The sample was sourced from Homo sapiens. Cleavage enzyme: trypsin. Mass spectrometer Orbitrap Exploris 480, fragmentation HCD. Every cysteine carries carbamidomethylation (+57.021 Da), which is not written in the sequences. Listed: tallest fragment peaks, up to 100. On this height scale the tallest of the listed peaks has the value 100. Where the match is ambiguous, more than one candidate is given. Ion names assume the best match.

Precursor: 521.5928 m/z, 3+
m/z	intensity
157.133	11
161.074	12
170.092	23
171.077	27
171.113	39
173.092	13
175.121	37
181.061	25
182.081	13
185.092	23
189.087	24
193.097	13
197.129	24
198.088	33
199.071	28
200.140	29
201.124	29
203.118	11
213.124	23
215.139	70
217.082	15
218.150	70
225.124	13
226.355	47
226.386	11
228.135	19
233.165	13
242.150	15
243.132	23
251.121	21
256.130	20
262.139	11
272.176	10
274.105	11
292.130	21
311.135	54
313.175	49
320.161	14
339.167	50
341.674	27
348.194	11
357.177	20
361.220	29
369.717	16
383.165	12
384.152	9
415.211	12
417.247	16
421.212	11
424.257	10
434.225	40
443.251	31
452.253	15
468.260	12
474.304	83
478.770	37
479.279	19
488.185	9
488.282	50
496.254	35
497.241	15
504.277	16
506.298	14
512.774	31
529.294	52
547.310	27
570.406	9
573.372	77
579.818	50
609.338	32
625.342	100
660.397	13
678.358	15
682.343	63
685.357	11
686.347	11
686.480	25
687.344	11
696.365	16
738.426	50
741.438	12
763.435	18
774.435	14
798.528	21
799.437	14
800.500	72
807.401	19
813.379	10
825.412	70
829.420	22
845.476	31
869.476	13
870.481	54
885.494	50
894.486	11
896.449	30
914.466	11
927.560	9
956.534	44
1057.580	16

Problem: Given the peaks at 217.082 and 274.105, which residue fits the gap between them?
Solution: The residue matching the gap of 57.023 is glycine (G), residue mass 57.021.

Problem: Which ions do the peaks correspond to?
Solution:
- y1, 175.121
- a2, 189.087
- b2-H2O, 199.071
- b2, 217.082
- b3, 274.105
- y5++, 313.175
- int(TAF), 320.161
- y6++, 369.717
- y3, 417.247
- int(TTAF), 421.212
- y7++, 443.251
- y8++, 478.770
- b5-H2O, 488.185
- y4, 488.282
- y9++, 529.294
- y10++, 579.818
- y5, 625.342
- y6, 738.426
- y7, 885.494
- y8, 956.534
- y9, 1057.580

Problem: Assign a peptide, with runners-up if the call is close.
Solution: ESGMTTAFIHALER 0.99

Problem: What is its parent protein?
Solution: DENN domain-containing protein 4C (DENND4C, Q5VZ89), residues 1262 to 1275.

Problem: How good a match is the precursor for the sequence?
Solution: By calculation the m/z is 521.5926, which means an error of +0.4 ppm.

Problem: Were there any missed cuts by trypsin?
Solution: The peptide contains none.